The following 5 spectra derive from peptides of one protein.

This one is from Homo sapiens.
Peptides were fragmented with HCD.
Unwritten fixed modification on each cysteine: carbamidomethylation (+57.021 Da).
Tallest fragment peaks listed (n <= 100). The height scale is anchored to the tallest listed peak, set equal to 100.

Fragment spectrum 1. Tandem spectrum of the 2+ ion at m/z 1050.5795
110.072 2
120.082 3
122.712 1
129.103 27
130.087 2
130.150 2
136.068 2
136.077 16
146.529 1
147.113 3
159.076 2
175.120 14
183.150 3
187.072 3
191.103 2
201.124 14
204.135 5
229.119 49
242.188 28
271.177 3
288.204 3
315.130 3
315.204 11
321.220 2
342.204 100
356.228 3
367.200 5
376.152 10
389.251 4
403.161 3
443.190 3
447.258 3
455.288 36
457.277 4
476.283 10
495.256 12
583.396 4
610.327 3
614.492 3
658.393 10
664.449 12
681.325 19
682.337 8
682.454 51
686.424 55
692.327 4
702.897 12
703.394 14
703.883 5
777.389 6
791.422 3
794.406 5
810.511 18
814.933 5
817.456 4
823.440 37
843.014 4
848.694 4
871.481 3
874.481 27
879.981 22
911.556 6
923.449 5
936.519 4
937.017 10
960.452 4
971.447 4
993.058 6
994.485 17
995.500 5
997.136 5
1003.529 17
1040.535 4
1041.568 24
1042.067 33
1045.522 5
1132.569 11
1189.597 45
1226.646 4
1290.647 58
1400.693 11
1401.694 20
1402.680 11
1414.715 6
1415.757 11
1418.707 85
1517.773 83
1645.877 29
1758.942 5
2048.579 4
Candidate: (+43.01)-KRVRVQTGEEGMPLSTIR, almost certain, 98%
Explained peaks: 1418.707 -> y13, 1517.773 -> y14, 1290.647 -> y12, 686.424 -> y6, 682.454 -> b5, 1189.597 -> y11, 1042.067 -> precursor-NH3++, 874.481 -> y8, 1041.568 -> precursor-H2O++, 1401.694 -> y13-NH3, 810.511 -> b6, 1003.529 -> y9, 175.120 -> y1, 201.124 -> internal-LS, 664.449 -> b5-H2O, 1132.569 -> y10, 1400.693 -> y13-H2O, 476.283 -> y4, 911.556 -> b7, 1414.715 -> b12, 817.456 -> y7, 1226.646 -> b10, 389.251 -> y3, 288.204 -> y2, 271.177 -> y2-NH3, 187.072 -> internal-GE, 159.076 -> internal-TG

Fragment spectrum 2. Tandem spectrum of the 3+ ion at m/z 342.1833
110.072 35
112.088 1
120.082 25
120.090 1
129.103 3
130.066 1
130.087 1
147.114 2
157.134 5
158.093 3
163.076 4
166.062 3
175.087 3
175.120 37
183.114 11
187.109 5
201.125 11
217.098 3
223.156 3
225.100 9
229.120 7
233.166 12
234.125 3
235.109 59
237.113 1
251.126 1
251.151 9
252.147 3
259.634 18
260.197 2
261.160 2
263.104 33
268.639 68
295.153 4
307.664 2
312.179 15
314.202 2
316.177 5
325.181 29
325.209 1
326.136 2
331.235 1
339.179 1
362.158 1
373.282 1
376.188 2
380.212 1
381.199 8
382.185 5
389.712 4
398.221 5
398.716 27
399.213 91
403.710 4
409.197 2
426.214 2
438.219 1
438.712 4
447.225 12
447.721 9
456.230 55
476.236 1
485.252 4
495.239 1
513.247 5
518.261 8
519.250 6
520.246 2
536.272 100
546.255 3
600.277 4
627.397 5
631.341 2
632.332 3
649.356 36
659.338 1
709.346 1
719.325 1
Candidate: LDFLHSHR, almost certain, 99%
Explained peaks: 536.272 -> y4, 399.213 -> y3, 268.639 -> y4++, 235.109 -> internal-DF-CO, 456.230 -> y7++, 175.120 -> y1, 649.356 -> y5, 110.072 -> H immonium, 263.104 -> internal-DF, 325.181 -> y5++, 398.716 -> y6++, 120.082 -> F immonium, 259.634 -> y4-H2O++, 312.179 -> y2, 447.225 -> y7-H2O++, 233.166 -> internal-FL-CO, 201.125 -> a2, 447.721 -> y7-NH3++, 251.151 -> internal-LH, 225.100 -> internal-HS, 518.261 -> y4-H2O, 381.199 -> y3-H2O, 229.120 -> b2, 519.250 -> y4-NH3, 513.247 -> internal-DFLH, 316.177 -> y5-H2O++, 382.185 -> y3-NH3, 398.221 -> internal-FLH, 485.252 -> internal-FLHS, 389.712 -> y6-H2O++, 295.153 -> y2-NH3, 632.332 -> y5-NH3, 223.156 -> internal-LH-CO, 158.093 -> y1-NH3, 261.160 -> internal-FL, 631.341 -> y5-H2O, 376.188 -> b3, 112.088 -> R-NH3 immonium, 362.158 -> internal-HSH

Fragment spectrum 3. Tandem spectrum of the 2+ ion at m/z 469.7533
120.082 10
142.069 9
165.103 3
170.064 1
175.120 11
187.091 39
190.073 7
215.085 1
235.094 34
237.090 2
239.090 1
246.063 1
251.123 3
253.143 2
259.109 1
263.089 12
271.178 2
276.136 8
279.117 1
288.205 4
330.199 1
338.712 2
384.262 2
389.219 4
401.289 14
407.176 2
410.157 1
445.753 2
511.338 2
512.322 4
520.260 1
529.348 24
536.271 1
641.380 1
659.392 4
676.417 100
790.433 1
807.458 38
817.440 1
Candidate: MMFQLLR, almost certain, 99%
Explained peaks: 676.417 -> y5, 807.458 -> y6, 235.094 -> a2, 529.348 -> y4, 401.289 -> y3, 263.089 -> b2, 175.120 -> y1, 120.082 -> F immonium, 276.136 -> internal-FQ, 288.205 -> y2, 512.322 -> y4-NH3, 389.219 -> internal-FQL, 659.392 -> y5-NH3, 251.123 -> internal-MF-CO, 384.262 -> y3-NH3, 407.176 -> internal-MFQ, 511.338 -> y4-H2O, 338.712 -> y5++, 271.178 -> y2-NH3, 790.433 -> y6-NH3, 520.260 -> internal-MFQL, 279.117 -> internal-MF, 330.199 -> y5-NH3++, 410.157 -> b3

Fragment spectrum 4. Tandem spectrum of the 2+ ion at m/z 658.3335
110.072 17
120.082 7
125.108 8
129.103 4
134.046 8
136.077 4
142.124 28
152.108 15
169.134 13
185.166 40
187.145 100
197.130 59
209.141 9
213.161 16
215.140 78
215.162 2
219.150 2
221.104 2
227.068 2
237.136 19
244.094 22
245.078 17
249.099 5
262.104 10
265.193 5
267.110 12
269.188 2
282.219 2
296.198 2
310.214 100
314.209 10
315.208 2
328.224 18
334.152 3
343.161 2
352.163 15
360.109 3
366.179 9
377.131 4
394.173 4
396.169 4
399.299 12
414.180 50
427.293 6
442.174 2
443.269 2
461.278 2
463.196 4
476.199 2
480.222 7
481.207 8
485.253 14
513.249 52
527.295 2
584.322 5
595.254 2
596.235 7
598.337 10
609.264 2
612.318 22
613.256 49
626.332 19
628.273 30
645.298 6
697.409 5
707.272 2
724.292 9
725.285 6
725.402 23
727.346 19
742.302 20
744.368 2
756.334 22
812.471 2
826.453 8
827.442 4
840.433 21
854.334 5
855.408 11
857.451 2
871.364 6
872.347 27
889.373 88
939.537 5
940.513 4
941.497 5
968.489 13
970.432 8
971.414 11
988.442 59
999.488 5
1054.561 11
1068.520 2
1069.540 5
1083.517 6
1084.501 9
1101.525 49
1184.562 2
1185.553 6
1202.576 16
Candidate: LTLVFEHVDQD, almost certain, 99%
Explained peaks: 187.145 -> a2, 310.214 -> b3-H2O, 889.373 -> y7, 215.140 -> b2, 988.442 -> y8, 197.130 -> b2-H2O, 513.249 -> internal-VFEH, 414.180 -> internal-FEH, 613.256 -> y5, 1101.525 -> y9, 185.166 -> internal-LV-CO, 872.347 -> y7-NH3, 244.094 -> y2-H2O, 742.302 -> y6, 237.136 -> internal-HV, 328.224 -> b3, 110.072 -> H immonium, 245.078 -> y2-NH3, 1202.576 -> y10, 213.161 -> internal-LV, 352.163 -> internal-HVD, 399.299 -> a4, 267.110 -> internal-EH, 971.414 -> y8-NH3, 1054.561 -> b9, 262.104 -> y2, 314.209 -> internal-TLV, 366.179 -> internal-EHV, 1084.501 -> y9-NH3, 724.292 -> y6-H2O, 209.141 -> internal-HV-CO, 970.432 -> y8-H2O, 134.046 -> y1, 481.207 -> internal-EHVD, 596.235 -> y5-NH3, 480.222 -> internal-HVDQ, 120.082 -> F immonium, 871.364 -> y7-H2O, 427.293 -> b4, 1185.553 -> y10-NH3, 1083.517 -> y9-H2O, 249.099 -> internal-EH-H2O, 939.537 -> b8, 396.169 -> internal-FEH-H2O, 377.131 -> y3, 360.109 -> y3-NH3, 595.254 -> y5-H2O, 296.198 -> internal-TLV-H2O, 343.161 -> internal-VDQ, 476.199 -> y4, 461.278 -> internal-TLVF, 1184.562 -> y10-H2O

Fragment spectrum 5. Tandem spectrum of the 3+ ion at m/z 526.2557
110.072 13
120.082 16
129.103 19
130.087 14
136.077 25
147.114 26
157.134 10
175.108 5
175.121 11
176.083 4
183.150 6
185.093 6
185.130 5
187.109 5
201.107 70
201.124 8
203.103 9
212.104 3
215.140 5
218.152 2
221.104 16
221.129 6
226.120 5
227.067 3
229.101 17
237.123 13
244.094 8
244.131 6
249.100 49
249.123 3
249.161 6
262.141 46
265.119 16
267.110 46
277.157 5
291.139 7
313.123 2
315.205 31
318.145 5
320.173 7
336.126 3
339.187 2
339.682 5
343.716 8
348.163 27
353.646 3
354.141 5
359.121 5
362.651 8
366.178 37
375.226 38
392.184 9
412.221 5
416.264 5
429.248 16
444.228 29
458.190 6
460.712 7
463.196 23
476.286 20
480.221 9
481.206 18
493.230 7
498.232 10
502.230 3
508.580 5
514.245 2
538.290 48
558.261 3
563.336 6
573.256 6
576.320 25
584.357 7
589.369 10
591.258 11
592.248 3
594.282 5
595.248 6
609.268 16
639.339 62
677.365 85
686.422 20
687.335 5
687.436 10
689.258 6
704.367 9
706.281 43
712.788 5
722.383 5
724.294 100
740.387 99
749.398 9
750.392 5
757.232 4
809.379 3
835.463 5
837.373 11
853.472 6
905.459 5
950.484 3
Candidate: EHVDQDLTTYLDK, almost certain, 99%
Explained peaks: 724.294 -> b6, 740.387 -> y6, 639.339 -> y5, 249.100 -> b2-H2O, 538.290 -> y4, 262.141 -> y2, 267.110 -> b2, 706.281 -> b6-H2O, 375.226 -> y3, 366.178 -> b3, 147.114 -> y1, 136.077 -> Y immonium, 463.196 -> b4-H2O, 129.103 -> y1-H2O, 481.206 -> b4, 265.119 -> internal-TY, 609.268 -> b5, 130.087 -> y1-NH3, 110.072 -> H immonium, 237.123 -> internal-TY-CO, 837.373 -> b7, 591.258 -> b5-H2O, 480.221 -> internal-HVDQ, 203.103 -> internal-TT, 392.184 -> internal-YLD, 244.094 -> internal-DQ, 362.651 -> b6++, 460.712 -> b8-H2O++, 493.230 -> internal-TYLD, 320.173 -> y5++, 185.093 -> internal-TT-H2O, 249.161 -> internal-YL-CO, 244.131 -> y2-H2O, 853.472 -> y7, 458.190 -> internal-VDQD, 722.383 -> y6-H2O, 354.141 -> b6-NH3++, 835.463 -> y7-H2O, 359.121 -> internal-DQD, 277.157 -> internal-YL, 175.108 -> internal-TT-CO, 215.140 -> internal-LT, 950.484 -> y8-H2O, 353.646 -> b6-H2O++, 809.379 -> a7

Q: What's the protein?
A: Cyclin-dependent kinase 6 (CDK6, Q00534).

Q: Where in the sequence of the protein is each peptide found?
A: KRVRVQTGEEGMPLSTIR (43-60), LTLVFEHVDQD (94-104), EHVDQDLTTYLDK (99-111), MMFQLLR (125-131), LDFLHSHR (133-140).

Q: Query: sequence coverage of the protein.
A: Residues covered: 51; residues in the protein: 326; coverage: 16%.